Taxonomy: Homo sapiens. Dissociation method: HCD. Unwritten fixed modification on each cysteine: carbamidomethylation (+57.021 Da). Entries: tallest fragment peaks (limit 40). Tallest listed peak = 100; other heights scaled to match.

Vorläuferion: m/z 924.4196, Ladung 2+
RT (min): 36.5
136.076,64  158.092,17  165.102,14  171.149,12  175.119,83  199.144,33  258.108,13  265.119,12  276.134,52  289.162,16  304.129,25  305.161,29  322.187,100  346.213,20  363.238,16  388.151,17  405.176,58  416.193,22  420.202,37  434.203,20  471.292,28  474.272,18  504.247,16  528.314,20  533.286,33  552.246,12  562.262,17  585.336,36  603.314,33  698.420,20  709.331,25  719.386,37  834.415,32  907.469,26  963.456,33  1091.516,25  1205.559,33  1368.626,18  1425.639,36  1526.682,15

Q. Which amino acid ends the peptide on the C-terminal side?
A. Arginine, symbol R.

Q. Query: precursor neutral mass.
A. The value is 1846.825 Da, the product of (m/z − 1.00728) and 2.

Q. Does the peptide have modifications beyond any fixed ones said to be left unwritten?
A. Modifications to report: none.

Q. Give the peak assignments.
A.
ion	m/z
imm(Y)	136.076
y_1-NH3	158.092
y_1	175.119
internal QE	258.108
internal YT	265.119
y_2	289.162
b_3-H2O	304.129
b_4-H2O	405.176
y_3	420.202
y_4	533.286
y_6	719.386
y_7	834.415
y_8	963.456
y_9	1091.516
y_10	1205.559
y_11	1368.626
y_12	1425.639
y_13	1526.682

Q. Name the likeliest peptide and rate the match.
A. ASYTGYNQEDSVIMNR, very strong

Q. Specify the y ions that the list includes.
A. y1, y2, y3, y4, y6, y7, y8, y9, y10, y11, y12 and y13.

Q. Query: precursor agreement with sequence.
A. The calculated value is m/z 924.4151, and the resulting error is +4.9 ppm.